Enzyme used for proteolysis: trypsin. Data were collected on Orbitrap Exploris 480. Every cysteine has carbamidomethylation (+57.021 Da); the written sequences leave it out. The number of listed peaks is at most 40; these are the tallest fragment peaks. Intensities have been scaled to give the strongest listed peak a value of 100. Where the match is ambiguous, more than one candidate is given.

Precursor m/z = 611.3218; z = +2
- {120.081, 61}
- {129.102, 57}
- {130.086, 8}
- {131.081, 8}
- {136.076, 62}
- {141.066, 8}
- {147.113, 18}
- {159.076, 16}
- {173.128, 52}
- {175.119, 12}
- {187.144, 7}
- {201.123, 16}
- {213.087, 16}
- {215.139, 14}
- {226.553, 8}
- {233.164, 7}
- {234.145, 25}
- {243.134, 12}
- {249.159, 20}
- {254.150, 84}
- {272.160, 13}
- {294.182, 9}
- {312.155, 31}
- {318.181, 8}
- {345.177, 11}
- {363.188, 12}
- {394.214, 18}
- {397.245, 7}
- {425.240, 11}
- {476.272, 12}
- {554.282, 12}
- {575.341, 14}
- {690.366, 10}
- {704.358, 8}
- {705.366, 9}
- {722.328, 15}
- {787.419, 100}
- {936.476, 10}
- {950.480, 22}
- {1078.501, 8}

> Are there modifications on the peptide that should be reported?
No, none to report.

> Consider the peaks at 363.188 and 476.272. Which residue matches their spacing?
Between the peaks lies a gap of 113.084, matching leucine or isoleucine (L/I), for which the residue mass is 113.084.

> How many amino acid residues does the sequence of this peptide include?
11 residues long.

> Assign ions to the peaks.
147.11 y1; 234.15 y2; 363.19 y3; 476.27 y4; 575.34 y5; 690.37 y6; 787.42 y7; 394.21 y7^2+; 950.48 y8; 159.08 b2; 272.16 b3; 129.10 y1-H2O; 130.09 y1-NH3; 345.18 y3-H2O; 141.07 b2-H2O; 254.15 b3-H2O; 131.08 a2; 187.14 internal TL-CO; 213.09 internal PD; 215.14 internal TL; 243.13 internal IE; 312.16 internal PDV; 425.24 internal PDVI; 554.28 internal PDVIE; 136.08 imm Y

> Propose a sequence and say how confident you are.
GTLYPDVIESK
Est. probability: 99%

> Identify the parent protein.
GMP synthase [glutamine-hydrolyzing] (guaA, H9UA61), residues 325 to 335.